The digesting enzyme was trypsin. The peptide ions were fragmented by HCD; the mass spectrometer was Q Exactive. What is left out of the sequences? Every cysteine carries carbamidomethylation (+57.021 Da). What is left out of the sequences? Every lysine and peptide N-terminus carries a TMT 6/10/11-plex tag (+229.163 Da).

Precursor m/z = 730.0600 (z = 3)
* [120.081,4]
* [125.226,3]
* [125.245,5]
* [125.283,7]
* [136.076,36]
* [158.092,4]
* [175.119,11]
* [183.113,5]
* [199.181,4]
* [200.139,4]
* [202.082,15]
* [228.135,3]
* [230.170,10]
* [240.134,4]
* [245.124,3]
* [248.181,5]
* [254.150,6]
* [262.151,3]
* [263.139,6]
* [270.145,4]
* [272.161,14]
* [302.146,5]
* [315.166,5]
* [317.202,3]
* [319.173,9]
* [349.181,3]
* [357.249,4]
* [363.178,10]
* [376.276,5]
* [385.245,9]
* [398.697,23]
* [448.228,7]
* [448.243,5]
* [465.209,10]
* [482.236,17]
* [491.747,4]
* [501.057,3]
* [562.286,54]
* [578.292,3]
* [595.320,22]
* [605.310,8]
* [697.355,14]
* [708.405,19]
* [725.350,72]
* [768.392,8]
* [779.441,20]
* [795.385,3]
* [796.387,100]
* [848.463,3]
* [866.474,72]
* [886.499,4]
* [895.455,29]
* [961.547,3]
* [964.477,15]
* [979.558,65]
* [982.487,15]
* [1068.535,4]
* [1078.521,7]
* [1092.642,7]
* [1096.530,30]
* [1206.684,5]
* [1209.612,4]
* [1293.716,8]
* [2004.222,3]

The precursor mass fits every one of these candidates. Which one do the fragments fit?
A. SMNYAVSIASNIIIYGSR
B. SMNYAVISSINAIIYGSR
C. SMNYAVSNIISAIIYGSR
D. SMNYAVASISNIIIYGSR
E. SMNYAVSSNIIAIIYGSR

SMNYAVSNIISAIIYGSR, candidate C. Tally of matched b and y ions: 15 for A, 14 for B, 21 for C, 13 for D and 16 for E.

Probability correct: 99%
Peak assignments: [(136.08, "imm Y"), (158.09, "y1-NH3"), (175.12, "y1"), (200.14, "int(NI-CO)"), (202.08, "int(SN)"), (228.14, "int(NI)"), (230.17, "whole tag"), (245.12, "y2-NH3"), (254.15, "int(ISA-H2O)"), (262.15, "y2"), (272.16, "int(ISA)"), (302.15, "y3-NH3"), (315.17, "int(SNI)"), (317.20, "b1"), (319.17, "y3"), (385.25, "int(IISA)"), (448.24, "b2"), (465.21, "y4-NH3"), (482.24, "y4"), (562.29, "b3"), (578.29, "y5-NH3"), (595.32, "y5"), (697.36, "a4"), (708.41, "y6"), (725.35, "b4"), (768.39, "a5"), (779.44, "y7"), (796.39, "b5"), (848.46, "y8-H2O"), (866.47, "y8"), (895.46, "b6"), (961.55, "y9-H2O"), (964.48, "b7-H2O"), (979.56, "y9"), (982.49, "b7"), (1068.54, "a8"), (1078.52, "b8-H2O"), (1092.64, "y10"), (1096.53, "b8"), (1206.68, "y11"), (1209.61, "b9"), (1293.72, "y12")]